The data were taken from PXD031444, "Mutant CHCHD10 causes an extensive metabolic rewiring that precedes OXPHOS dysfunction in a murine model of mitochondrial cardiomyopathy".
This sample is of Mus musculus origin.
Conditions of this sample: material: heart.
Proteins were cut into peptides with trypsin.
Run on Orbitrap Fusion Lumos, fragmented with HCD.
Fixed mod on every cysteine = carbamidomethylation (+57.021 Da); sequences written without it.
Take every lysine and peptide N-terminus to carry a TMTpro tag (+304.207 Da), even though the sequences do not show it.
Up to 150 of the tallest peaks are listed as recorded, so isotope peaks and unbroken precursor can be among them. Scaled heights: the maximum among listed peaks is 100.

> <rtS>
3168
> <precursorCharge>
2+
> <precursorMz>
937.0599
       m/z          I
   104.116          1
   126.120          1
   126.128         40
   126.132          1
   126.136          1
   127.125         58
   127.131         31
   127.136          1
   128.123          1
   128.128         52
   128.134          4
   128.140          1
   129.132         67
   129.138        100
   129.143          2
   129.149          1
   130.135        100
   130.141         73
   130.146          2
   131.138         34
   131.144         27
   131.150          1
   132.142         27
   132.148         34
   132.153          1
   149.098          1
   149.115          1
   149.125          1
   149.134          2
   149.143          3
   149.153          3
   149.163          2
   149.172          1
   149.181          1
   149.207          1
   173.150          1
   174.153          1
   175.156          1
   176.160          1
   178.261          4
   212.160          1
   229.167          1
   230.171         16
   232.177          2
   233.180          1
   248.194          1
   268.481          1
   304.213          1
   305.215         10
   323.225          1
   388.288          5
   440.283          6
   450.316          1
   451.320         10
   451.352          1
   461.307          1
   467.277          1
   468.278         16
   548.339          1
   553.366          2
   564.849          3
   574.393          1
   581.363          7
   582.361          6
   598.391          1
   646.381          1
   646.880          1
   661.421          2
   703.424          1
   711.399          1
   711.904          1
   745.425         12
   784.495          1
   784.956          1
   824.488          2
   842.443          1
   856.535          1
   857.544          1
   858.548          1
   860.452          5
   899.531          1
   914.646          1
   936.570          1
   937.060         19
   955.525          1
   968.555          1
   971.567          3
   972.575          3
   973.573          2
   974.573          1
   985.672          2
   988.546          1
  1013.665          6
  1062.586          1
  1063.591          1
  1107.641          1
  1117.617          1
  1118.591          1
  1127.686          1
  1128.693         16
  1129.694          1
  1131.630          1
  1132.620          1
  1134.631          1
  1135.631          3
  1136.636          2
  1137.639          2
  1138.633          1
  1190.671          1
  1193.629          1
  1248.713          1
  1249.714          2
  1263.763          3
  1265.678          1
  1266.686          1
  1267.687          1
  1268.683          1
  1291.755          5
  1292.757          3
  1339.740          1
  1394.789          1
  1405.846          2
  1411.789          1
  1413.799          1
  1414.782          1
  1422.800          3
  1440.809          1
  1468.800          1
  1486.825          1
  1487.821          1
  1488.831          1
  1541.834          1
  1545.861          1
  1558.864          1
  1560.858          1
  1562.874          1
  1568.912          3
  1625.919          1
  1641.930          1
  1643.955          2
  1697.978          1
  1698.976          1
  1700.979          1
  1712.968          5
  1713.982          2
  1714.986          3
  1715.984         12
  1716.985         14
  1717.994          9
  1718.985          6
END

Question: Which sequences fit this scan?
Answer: YIKDYMK
Reliability: 0.99
Alternatives: none close

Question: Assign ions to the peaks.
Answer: 126.120 is reporter ion, 126.128 is reporter ion, 126.132 is reporter ion, 126.136 is reporter ion, 127.125 is reporter ion, 127.131 is reporter ion, 127.136 is reporter ion, 128.123 is reporter ion, 128.128 is reporter ion, 128.134 is reporter ion, 128.140 is reporter ion, 129.132 is reporter ion, 129.138 is reporter ion, 129.143 is reporter ion, 130.135 is reporter ion, 130.141 is reporter ion, 130.146 is reporter ion, 131.138 is reporter ion, 131.144 is reporter ion, 131.150 is reporter ion, 132.142 is reporter ion, 132.148 is reporter ion, 132.153 is reporter ion, 305.215 is whole tag, 440.283 is a1, 451.320 is y1, 468.278 is b1, 548.339 is int KD, 553.366 is a2, 564.849 is b4++, 581.363 is b2, 646.381 is b5++, 646.880 is y5++, 661.421 is int IKD, 703.424 is y6++, 711.399 is int KDY, 745.425 is y3, 824.488 is int IKDY, 842.443 is y4-H2O, 860.452 is y4, 937.060 is precursor++, 985.672 is a3, 1013.665 is b3, 1128.693 is b4, 1129.694 is b4 isotope, 1263.763 is a5, 1291.755 is b5, 1292.757 is b5 isotope, 1405.846 is y6, 1422.800 is b6

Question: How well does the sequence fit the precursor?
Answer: theoretical_mz=937.0573; error=+2.8 ppm.